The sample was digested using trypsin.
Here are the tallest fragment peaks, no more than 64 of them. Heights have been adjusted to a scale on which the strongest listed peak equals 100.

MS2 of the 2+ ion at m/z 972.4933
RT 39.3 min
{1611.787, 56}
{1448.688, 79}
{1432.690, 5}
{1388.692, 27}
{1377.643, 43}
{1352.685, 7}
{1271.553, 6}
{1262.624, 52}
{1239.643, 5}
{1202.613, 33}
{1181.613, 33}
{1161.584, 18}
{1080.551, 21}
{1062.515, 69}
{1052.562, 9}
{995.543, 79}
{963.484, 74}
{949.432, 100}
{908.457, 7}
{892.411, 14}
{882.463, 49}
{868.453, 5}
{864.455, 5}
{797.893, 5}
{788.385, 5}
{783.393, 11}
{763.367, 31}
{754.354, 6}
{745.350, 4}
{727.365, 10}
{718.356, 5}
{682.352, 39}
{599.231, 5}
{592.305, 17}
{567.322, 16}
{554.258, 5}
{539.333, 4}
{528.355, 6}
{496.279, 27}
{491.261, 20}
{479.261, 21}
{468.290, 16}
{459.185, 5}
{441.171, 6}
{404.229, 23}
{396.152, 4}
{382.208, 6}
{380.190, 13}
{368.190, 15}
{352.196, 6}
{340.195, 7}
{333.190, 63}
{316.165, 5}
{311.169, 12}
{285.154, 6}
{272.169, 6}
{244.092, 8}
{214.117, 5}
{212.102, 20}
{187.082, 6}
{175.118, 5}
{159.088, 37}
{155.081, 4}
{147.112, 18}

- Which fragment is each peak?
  [(147.112, "y1"), (333.190, "y2"), (404.229, "y3"), (491.261, "y4"), (592.305, "y5"), (763.367, "y7"), (892.411, "y8"), (949.432, "y9"), (1062.515, "y10"), (1161.584, "y11"), (1262.624, "y12"), (1377.643, "y13"), (1448.688, "y14"), (908.457, "y18++"), (496.279, "b5"), (567.322, "b6"), (682.352, "b7"), (783.393, "b8"), (882.463, "b9"), (995.543, "b10"), (1052.562, "b11"), (1181.613, "b12"), (1352.685, "b14"), (727.365, "b15++"), (1611.787, "b17"), (316.165, "y2-NH3"), (745.350, "y7-H2O"), (380.190, "b4-NH3"), (479.261, "b5-NH3"), (864.455, "b9-H2O"), (718.356, "b15-H2O++"), (797.893, "b17-NH3++"), (468.290, "a5"), (963.484, "prec-H2O++"), (155.081, "internal GP"), (212.102, "internal PN"), (214.117, "internal NV"), (244.092, "internal GEG"), (285.154, "internal NVA"), (311.169, "internal PNV"), (368.190, "internal GPNV"), (382.208, "internal PNVA"), (159.088, "immonium W")]

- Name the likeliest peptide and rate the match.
  KGPNVADTVIGEGNTSAWK, probability 99%

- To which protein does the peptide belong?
  Protein transport protein SEC23 F (SEC23F, Q8VXX0), residues 438 to 456; the same sequence is also encoded elsewhere (other genes: 2).

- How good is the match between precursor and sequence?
  m/z calculated: 972.4947. Resulting error: -1.4 ppm.

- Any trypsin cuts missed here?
  1, after K1.

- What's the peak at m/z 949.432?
  What appears at m/z 949.432 is y9, namely the last 9 residues (GEGNTSAWK), charge 1+.